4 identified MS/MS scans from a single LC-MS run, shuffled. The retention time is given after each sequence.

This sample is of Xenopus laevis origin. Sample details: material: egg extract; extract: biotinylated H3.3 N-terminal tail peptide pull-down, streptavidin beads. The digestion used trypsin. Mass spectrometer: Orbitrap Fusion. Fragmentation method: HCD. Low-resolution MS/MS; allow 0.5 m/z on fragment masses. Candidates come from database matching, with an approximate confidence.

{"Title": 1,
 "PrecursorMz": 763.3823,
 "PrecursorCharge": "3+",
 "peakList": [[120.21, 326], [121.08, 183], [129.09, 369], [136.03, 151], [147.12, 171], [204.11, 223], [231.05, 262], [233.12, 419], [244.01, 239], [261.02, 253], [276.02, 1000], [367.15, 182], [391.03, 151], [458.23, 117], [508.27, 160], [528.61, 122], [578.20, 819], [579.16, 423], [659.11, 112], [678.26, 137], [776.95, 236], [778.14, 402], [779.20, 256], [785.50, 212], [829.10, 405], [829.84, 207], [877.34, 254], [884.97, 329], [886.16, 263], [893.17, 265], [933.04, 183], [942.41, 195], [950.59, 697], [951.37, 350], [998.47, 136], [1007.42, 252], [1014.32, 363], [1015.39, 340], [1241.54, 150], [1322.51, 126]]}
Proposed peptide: GAFIDQSQSLNIHVAEPNYGK [confident]
Ion assignments: Imm-F at 120.21, b2 or y1-H2O at 129.09, Imm-Y at 136.03, y1 at 147.12, y2 at 204.11, b3 at 276.02, y3 at 367.15, y5 at 578.20, y12 2+ at 678.26, y7 at 778.14, y7 isotope at 779.20, y14 2+ at 785.50, y15 2+ at 829.10, y8 at 877.34, y16 2+ at 893.17, y17 2+ at 950.59, y18-NH3 2+ or y18-H2O 2+ at 998.47, y18 2+ at 1007.42, y9 at 1014.32, y11 at 1241.54
RT: 64.4 min

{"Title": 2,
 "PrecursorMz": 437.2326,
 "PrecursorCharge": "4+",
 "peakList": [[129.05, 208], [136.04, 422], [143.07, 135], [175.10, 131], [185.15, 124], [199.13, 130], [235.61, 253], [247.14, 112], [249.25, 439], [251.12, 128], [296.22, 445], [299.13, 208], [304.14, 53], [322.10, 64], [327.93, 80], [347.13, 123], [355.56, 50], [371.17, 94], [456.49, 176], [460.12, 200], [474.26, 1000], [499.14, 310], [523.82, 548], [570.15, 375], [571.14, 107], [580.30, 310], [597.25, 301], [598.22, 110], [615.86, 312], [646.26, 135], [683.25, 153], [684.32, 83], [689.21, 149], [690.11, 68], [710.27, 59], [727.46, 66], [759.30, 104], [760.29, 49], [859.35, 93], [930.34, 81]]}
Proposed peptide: QYSHALVAGIDRYPR [confident]
Ion assignments: Imm-Y at 136.04, y1 at 175.10, y4 2+ at 296.22, y8 2+ at 474.26, b4-NH3 at 499.14, y9 2+ at 523.82, y10 2+ at 580.30, y11 2+ at 615.86, b6-NH3 at 683.25
RT: 30.3 min

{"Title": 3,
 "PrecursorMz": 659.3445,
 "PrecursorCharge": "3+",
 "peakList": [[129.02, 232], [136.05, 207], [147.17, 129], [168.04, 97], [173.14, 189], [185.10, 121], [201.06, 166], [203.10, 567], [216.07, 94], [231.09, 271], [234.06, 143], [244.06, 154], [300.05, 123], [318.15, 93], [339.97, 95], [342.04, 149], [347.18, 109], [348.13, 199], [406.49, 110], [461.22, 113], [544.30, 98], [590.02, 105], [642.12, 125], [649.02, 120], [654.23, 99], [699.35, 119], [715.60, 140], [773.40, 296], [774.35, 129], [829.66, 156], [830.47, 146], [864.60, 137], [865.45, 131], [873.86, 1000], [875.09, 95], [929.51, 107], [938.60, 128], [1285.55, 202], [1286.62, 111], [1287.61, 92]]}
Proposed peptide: TESIDLLTRELEDINSK [confident]
Ion assignments: y1-H2O at 129.02, y1 at 147.17, a2 at 203.10, y2-H2O or b4 2+ at 216.07, b2 at 231.09, y2 at 234.06, b3-H2O at 300.05, b3 at 318.15, y3 at 348.13, y4 at 461.22, y13 2+ at 773.40, y15-H2O 2+ at 864.60, y15 2+ at 873.86
RT: 88.8 min

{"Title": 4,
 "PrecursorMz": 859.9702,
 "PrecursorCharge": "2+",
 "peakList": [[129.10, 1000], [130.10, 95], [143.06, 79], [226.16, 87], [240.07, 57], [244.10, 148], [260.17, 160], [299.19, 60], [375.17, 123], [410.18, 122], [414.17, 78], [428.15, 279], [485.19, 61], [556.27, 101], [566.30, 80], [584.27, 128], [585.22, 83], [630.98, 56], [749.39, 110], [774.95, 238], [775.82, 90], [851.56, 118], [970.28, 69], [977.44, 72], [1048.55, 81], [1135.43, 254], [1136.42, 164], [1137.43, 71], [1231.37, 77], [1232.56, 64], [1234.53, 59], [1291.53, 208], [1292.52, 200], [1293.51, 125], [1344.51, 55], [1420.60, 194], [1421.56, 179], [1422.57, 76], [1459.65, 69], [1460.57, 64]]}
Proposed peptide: GLKEGVSALDNFLDKL [confident]
Ion assignments: a2 at 143.06, y2 at 260.17, b3 at 299.19, y3 at 375.17, b4-H2O at 410.18, b4 at 428.15, b5 at 485.19, a6 at 556.27, b6-H2O at 566.30, b6 at 584.27, y6 at 749.39, y14 2+ at 774.95, y8 at 977.44, y9 at 1048.55, y10 at 1135.43, y10 isotope at 1136.42, y11 at 1234.53, y12 at 1291.53, y12 isotope at 1292.52, b13 at 1344.51, y13 at 1420.60, y13 isotope at 1421.56, b14 at 1459.65, b14 isotope at 1460.57
RT: 100.3 min